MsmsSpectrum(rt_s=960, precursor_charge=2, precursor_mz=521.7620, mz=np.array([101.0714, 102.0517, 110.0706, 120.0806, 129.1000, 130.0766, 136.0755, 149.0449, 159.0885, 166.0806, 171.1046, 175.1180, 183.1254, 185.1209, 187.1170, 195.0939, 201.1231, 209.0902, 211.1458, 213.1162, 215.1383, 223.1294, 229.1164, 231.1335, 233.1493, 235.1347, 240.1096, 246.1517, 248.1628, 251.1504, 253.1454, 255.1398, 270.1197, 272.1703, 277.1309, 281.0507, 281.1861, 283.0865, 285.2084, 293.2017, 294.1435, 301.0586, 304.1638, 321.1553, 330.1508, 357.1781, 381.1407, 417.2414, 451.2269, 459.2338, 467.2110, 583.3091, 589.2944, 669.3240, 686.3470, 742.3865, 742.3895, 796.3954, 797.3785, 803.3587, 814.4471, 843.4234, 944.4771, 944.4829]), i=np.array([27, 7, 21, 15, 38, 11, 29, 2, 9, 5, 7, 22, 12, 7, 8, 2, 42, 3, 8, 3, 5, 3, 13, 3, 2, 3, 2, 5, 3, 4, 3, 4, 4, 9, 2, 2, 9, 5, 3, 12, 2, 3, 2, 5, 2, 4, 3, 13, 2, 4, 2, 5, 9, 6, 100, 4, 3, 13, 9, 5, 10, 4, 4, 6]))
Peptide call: DLQPGDLER (prob. 99%)
Modifications: none | Calculated monoisotopic mass: 1041.5091 Da | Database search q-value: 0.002 | Measured neutral mass: 1041.509 Da | Stretches of unproven order: D1-L2, G5-D6
Peak identities: 101.07 = immonium Q, 175.12 = y1, 201.12 = a2, 229.12 = b2, 304.16 = y2, 357.18 = b3, 417.24 = y3, 589.29 = y5, 669.32 = y6-NH3, 686.35 = y6, 796.40 = y7-H2O, 797.38 = y7-NH3

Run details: Digestion protease: trypsin.